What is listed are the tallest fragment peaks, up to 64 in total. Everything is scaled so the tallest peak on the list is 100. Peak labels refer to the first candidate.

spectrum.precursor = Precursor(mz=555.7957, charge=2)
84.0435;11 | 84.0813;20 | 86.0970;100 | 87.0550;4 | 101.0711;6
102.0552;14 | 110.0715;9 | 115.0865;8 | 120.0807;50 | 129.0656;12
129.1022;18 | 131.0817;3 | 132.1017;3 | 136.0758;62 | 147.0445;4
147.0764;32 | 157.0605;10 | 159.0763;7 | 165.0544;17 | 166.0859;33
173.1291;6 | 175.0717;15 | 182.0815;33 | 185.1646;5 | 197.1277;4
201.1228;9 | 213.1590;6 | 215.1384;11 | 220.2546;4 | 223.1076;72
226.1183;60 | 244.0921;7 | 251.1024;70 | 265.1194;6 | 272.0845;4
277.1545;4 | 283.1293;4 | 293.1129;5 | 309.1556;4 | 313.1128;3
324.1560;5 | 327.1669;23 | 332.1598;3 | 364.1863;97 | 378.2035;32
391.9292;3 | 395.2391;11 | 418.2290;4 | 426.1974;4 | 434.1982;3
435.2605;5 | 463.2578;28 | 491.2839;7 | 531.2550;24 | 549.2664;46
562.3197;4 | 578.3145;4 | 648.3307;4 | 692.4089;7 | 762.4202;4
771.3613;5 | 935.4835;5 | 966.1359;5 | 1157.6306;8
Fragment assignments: 166.0859 is y1+ | 223.1076 is y2+ | 324.1560 is y3+ | 549.2664 is y5+ | 648.3307 is y6+ | 251.1024 is b2+ | 364.1863 is b3+ | 463.2578 is b4+ | 562.3197 is b5+ | 434.1982 is y4-H2O+ | 531.2550 is y5-H2O+ | 435.2605 is a4+ | 131.0817 is TG-CO internal | 159.0763 is TG internal | 185.1646 is LV-CO internal | 197.1277 is VP internal | 213.1590 is LV internal | 226.1183 is PQ internal | 277.1545 is YL internal | 309.1556 is PQT-H2O internal | 327.1669 is PQT internal | 84.0435 is immonium Q-NH3 | 86.0970 is immonium L/I | 101.0711 is immonium Q | 120.0807 is immonium F | 136.0758 is immonium Y
Proposed peptide: SYLVVPQTGF (high)
Mods: none | Theoretical neutral mass: 1109.5757 Da | Precursor mass error: +1.0 ppm | Share of listed intensity explained: 67% | Cleavages seen: 7 of 9 | From protein: Intermembrane lipid transfer protein VPS13C (VPS13C, Q709C8) | Residues: 697-706 | Residues the ladder does not order: S1-Y2, P6-Q7

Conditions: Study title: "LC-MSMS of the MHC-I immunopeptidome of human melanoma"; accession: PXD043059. Sample species: Homo sapiens. Conditions of this sample: extract: MHC class I immunoprecipitated peptides. Prep note: protease digestion skipped. The instrument used was orbitrap.